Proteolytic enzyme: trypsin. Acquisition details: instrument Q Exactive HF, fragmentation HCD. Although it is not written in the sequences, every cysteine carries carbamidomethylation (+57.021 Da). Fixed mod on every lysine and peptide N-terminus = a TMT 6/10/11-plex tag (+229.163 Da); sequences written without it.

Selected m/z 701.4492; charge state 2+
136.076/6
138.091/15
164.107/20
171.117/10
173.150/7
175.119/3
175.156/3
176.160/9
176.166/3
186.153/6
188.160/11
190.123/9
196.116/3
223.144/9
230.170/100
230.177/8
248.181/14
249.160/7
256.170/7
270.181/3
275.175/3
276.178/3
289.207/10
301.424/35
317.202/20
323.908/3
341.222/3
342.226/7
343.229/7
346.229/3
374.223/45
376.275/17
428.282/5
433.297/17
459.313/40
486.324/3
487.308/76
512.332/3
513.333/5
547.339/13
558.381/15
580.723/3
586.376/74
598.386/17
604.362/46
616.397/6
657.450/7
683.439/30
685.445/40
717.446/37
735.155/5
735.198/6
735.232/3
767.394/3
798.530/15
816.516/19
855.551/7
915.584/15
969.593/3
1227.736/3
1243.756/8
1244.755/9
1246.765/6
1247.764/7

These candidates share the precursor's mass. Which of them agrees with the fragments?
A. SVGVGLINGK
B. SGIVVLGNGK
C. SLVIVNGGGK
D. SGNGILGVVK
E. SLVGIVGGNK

B. Ion types: b and y; matched: 6 for A, 15 for B, 6 for C, 3 for D and 8 for E.

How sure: very high, 99%
Peak annotations: 230.170 is cleaved tag | 270.181 is int. GIV | 289.207 is a1 | 317.202 is b1 | 346.229 is a2 | 374.223 is b2 | 376.275 is y1 | 433.297 is y2 | 459.313 is a3 | 487.308 is b3 | 547.339 is y3 | 558.381 is a4 | 586.376 is b4 | 604.362 is y4 | 657.450 is a5 | 685.445 is b5 | 717.446 is y5 | 798.530 is b6 | 816.516 is y6 | 855.551 is b7 | 915.584 is y7 | 969.593 is b8